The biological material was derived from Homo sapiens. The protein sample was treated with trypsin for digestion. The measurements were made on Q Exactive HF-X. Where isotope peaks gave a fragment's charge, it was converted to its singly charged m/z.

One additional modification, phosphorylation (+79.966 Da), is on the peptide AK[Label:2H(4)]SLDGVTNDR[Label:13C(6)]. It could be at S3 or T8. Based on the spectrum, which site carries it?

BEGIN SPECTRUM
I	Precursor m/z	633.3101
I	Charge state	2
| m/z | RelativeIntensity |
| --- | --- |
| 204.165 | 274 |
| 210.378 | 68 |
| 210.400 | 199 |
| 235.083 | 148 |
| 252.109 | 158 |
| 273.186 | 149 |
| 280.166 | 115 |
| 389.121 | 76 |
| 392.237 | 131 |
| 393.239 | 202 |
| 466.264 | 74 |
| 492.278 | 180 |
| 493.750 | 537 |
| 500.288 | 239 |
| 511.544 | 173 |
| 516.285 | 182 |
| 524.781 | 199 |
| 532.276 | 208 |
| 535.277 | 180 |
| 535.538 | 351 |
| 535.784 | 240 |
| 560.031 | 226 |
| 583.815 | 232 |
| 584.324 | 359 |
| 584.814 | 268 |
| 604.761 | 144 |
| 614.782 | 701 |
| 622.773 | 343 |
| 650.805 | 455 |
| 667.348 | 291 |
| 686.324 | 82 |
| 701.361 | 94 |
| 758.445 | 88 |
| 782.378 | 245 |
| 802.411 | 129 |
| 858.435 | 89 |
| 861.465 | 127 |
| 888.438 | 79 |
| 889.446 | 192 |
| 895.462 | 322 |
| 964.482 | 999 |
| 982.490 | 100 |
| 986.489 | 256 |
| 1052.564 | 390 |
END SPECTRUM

The site that agrees with y6 at 667.348, y7 at 782.378 and y8 at 895.462 is S3 and not T8. Site assignment: S3 (AK[Label:2H(4)]S[Phospho]LDGVTNDR[Label:13C(6)]).

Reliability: confident, 99%
What each peak is:
| m/z | ion |
|---|---|
| 204.17 | b2 |
| 273.19 | b3-H3PO4 |
| 584.32 | precursor-H3PO4 2+ |
| 667.35 | y6 |
| 758.45 | b8-H3PO4 |
| 782.38 | y7 |
| 895.46 | y8 |
| 964.48 | y9-H3PO4 |